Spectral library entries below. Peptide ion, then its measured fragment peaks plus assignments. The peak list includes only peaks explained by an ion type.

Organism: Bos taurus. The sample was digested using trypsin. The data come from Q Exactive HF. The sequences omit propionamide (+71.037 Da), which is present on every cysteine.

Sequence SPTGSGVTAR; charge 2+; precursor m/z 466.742
70.065 [100] P immonium
72.081 [5] V immonium
74.060 [50] T immonium
131.081 [4] int. TG-CO
157.097 [91] a2
159.076 [14] int. TG
171.112 [13] int. PT-CO
173.128 [21] int. VT-CO
175.119 [16] y1
185.092 [67] b2
199.107 [15] int. PT
201.124 [3] int. VT
228.097 [3] int. TGS-H2O
238.116 [2] int. PTG-H2O
246.108 [3] int. TGS
246.154 [4] y2
256.128 [3] int. PTG
268.128 [10] b3-H2O
286.139 [9] b3
286.660 [5] y6-H2O 2+
315.169 [8] y7-H2O 2+
325.149 [8] b4-H2O
330.175 [3] y3-NH3
343.159 [8] b4
347.202 [21] y3
365.695 [46] y8-H2O 2+
414.220 [6] y9-H2O 2+
423.226 [65] y9 2+
430.193 [3] b5
446.269 [7] y4
457.737 [18] parent-H2O 2+
503.291 [35] y5
590.324 [41] y6
629.333 [3] y7-H2O
647.345 [87] y7
687.330 [3] b8
730.377 [6] y8-H2O
748.393 [69] y8
758.372 [7] b9
Confidence: secure

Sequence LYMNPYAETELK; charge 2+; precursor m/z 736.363
104.053 [13] M immonium
129.102 [21] y1-H2O
136.076 [72] Y immonium
147.113 [20] y1
218.097 [11] int. MN-CO
246.091 [15] int. MN
249.160 [99] a2
277.154 [70] b2
475.746 [31] y8 2+
619.327 [15] y5
690.365 [21] y6
853.416 [26] y7
950.483 [100] y8
1064.519 [38] y9
1195.562 [26] y10
Confidence: secure